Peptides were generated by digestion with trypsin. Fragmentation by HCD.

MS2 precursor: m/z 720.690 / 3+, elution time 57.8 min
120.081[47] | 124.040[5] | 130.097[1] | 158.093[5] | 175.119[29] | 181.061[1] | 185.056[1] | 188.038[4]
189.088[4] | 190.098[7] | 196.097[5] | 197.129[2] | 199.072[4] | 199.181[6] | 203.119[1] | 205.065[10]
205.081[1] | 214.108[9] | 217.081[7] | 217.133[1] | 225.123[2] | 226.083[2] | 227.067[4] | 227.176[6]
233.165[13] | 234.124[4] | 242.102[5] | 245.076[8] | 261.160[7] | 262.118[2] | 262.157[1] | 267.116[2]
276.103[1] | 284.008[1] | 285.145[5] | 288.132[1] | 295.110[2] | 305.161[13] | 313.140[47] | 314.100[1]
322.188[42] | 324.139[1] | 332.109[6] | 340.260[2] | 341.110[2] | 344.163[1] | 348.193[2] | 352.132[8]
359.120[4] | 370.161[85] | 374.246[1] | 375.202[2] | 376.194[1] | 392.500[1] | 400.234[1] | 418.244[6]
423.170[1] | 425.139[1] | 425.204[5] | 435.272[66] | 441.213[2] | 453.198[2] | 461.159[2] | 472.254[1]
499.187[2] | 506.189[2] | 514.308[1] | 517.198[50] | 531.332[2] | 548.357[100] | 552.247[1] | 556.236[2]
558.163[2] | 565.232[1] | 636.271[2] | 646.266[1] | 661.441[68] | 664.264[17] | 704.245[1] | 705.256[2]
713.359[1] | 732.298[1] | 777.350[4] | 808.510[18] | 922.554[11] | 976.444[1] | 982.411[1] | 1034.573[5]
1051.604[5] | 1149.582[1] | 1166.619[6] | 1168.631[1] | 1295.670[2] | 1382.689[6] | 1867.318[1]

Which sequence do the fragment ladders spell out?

Neutral precursor mass: 2159.048 Da, from m/z 720.690 at charge 3+.

y series (read from the C-terminus; start 19.018, water plus a proton):
y1 175.119: +156.101 = R
y2 322.188: +147.069 = F
y3 435.272: +113.084 = L/I
y4 548.357: +113.085 = L/I
y5 661.441: +113.084 = L/I
y6 808.510: +147.069 = F
y7 922.554: +114.044 = N
y8 1051.604: +129.050 = E
y9 1166.619: +115.015 = D
y10 1295.670: +129.051 = E
y11 1382.689: +87.019 = S
Intact peptide (MH+) less the final y ion: 777.37 = a stretch that the mass alone does not identify

Sequence with mass gaps: (777.37 Da)SEDENFLLLFR. Read L as L or I.

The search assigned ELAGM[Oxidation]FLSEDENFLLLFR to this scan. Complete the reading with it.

ELAGM[Oxidation]FL weighs 777.373, for the gap of 777.37.
Calculated mass 2159.061 Da; observed 2159.048 Da.

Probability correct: 0.90
Fragment annotation:
mz,ion
548.357,y4
661.441,y5
435.272,y3
120.081,immonium F
322.188,y2
175.119,y1
808.510,y6
305.161,y2-NH3
233.165,int. FL-CO
922.554,y7
205.065,int. GM[Oxidation]
352.132,int. GM[Oxidation]F
245.076,int. ED
261.160,int. FL
217.081,int. SE
418.244,y3-NH3
227.176,int. LL
1166.619,y9
332.109,int. SED
199.181,int. LL-CO
1382.689,y11
1051.604,y8
158.093,y1-NH3
1034.573,y8-NH3
234.124,int. NF-CO
227.067,int. ED-H2O
199.072,int. SE-H2O
359.120,int. DEN
189.088,int. SE-CO
531.332,y4-NH3
267.116,int. M[Oxidation]F-CO
340.260,int. LLL
375.202,int. NFL
295.110,int. M[Oxidation]F
1295.670,y10
262.118,int. NF
506.189,int. DENF
341.110,int. DEN-H2O
348.193,int. FLS
225.123,b2-H2O
314.100,int. SED-H2O
976.444,b9-H2O
374.246,int. FLL
423.170,int. AGM[Oxidation]F
276.103,int. AGM[Oxidation]